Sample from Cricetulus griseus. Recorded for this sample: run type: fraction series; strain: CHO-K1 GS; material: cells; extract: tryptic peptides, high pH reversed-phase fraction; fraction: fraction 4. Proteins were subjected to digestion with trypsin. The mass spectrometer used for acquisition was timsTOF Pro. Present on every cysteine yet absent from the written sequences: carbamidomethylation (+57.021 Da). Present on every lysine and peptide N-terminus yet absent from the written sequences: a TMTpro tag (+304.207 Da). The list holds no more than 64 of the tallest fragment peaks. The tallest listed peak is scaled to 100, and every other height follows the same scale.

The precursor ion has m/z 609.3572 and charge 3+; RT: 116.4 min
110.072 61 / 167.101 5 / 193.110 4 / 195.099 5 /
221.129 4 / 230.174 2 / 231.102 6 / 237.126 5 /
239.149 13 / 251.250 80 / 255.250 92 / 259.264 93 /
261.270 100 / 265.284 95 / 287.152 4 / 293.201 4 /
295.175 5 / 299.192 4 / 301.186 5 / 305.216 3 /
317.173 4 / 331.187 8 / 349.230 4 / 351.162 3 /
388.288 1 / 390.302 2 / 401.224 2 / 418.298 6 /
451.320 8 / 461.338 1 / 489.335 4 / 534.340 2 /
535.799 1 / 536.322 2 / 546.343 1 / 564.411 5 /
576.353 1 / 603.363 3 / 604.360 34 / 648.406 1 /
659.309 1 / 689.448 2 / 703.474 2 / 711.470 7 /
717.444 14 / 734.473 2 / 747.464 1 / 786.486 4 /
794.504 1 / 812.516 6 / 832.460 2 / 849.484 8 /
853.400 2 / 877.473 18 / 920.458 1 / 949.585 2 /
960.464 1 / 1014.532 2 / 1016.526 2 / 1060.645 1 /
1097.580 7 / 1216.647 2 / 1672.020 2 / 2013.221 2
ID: IADLCHTFIK
Confidence: 99%
Competing matches: none
PTMs: only the fixed ones
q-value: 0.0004
Observed mass: 1825.050 Da
Explained peaks:
110.072 61 [Imm-H] / 167.101 5 [none] / 193.110 4 [none] / 195.099 5 [none] /
221.129 4 [none] / 230.174 2 [none] / 231.102 6 [none] / 237.126 5 [none] /
239.149 13 [none] / 251.250 80 [none] / 255.250 92 [none] / 259.264 93 [none] /
261.270 100 [none] / 265.284 95 [none] / 287.152 4 [none] / 293.201 4 [none] /
295.175 5 [none] / 299.192 4 [none] / 301.186 5 [none] / 305.216 3 [whole tag] /
317.173 4 [none] / 331.187 8 [none] / 349.230 4 [none] / 351.162 3 [none] /
388.288 1 [none] / 390.302 2 [a1] / 401.224 2 [none] / 418.298 6 [b1] /
451.320 8 [y1] / 461.338 1 [a2] / 489.335 4 [b2] / 534.340 2 [none] /
535.799 1 [none] / 536.322 2 [none] / 546.343 1 [none] / 564.411 5 [none] /
576.353 1 [none] / 603.363 3 [none] / 604.360 34 [b3] / 648.406 1 [none] /
659.309 1 [none] / 689.448 2 [a4] / 703.474 2 [none] / 711.470 7 [y3] /
717.444 14 [b4] / 734.473 2 [none] / 747.464 1 [none] / 786.486 4 [none] /
794.504 1 [y4-H2O] / 812.516 6 [y4] / 832.460 2 [none] / 849.484 8 [a5] /
853.400 2 [none] / 877.473 18 [b5] / 920.458 1 [none] / 949.585 2 [y5] /
960.464 1 [none] / 1014.532 2 [b6] / 1016.526 2 [none] / 1060.645 1 [none] /
1097.580 7 [b7-H2O] / 1216.647 2 [none] / 1672.020 2 [none] / 2013.221 2 [none]